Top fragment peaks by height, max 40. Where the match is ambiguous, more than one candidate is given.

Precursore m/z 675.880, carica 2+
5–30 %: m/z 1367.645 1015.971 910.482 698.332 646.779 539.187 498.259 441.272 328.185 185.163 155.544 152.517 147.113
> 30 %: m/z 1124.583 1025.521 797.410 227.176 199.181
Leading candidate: LIVDIVAETSYK
Match probability: 99%
Modified residues: none | Chemical formula: C62H103N13O20 | Calculated monoisotopic mass: 1349.7442 Da | Matched intensity: 76% | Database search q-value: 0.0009 | Measured neutral mass: 1349.745 Da
Peak annotations: 199.18: a2, 1124.58: y10, 227.18: b2, 1025.52: y9, 797.41: y7, 698.33: y6, 441.27: b4, 498.26: y4, 910.48: y8, 147.11: y1

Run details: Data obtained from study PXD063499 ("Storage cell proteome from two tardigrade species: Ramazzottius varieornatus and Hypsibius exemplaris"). The study covers Ramazzottius varieornatus and Hypsibius exemplaris. Sample conditions: material: storage cells; treatment: starved 48 h. Cleavage enzyme: trypsin. Peptides were fragmented with HCD and the spectra were recorded on Orbitrap Exploris 480.